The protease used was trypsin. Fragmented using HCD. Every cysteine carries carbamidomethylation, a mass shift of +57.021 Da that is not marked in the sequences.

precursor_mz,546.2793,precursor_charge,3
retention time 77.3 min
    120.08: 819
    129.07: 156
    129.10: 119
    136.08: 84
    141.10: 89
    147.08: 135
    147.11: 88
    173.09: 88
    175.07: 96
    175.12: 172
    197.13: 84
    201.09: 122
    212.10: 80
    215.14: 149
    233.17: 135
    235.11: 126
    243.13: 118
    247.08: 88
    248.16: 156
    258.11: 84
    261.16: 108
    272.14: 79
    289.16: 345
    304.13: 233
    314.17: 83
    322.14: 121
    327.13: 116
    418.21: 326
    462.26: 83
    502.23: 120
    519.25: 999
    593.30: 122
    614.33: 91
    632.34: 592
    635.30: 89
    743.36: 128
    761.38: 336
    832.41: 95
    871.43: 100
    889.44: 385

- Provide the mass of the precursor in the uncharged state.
  Using (m/z − 1.00728) × 3, the mass is 1635.816 Da.

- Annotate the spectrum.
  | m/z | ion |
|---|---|
| 175.12 | y1 +R |
| 289.16 | y2 +N |
| 418.21 | y3 +E |
| 519.25 | y4 +T |
| 632.34 | y5 +L |
| 761.38 | y6 +E |
| 832.41 | y7 +A |
| 889.44 | y8 +G |
| 175.07 | b2 +SS |
| 322.14 | b3 +F |
| 635.30 | b6 +IEA |
| 272.14 | y2-NH3 |
| 502.23 | y4-NH3 |
| 614.33 | y5-H2O |
| 743.36 | y6-H2O |
| 871.43 | y8-H2O |
| 593.30 | y11-NH3++ |
| 304.13 | b3-H2O |
| 147.08 | a2 |
| 129.07 | GA internal |
| 173.09 | EA-CO internal |
| 197.13 | LT-H2O internal |
| 201.09 | EA internal |
| 215.14 | LT internal |
| 233.17 | FI-CO internal |
| 235.11 | SF internal |
| 243.13 | IE internal |
| 258.11 | GAE internal |
| 261.16 | FI internal |
| 314.17 | IEA internal |
| 120.08 | imm. F |

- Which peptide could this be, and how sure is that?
  SSFIEALGAELTENR - confident

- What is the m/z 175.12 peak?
  m/z 175.12 is assigned as y1, that is, the last residue (R), charge 1+.

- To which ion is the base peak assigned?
  That peak, m/z 519.25, is y4: the last 4 residues (TENR), charge 1+.

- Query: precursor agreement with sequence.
  m/z (calc) = 546.2774; error = +3.5 ppm.

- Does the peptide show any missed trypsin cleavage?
  No missed cleavages.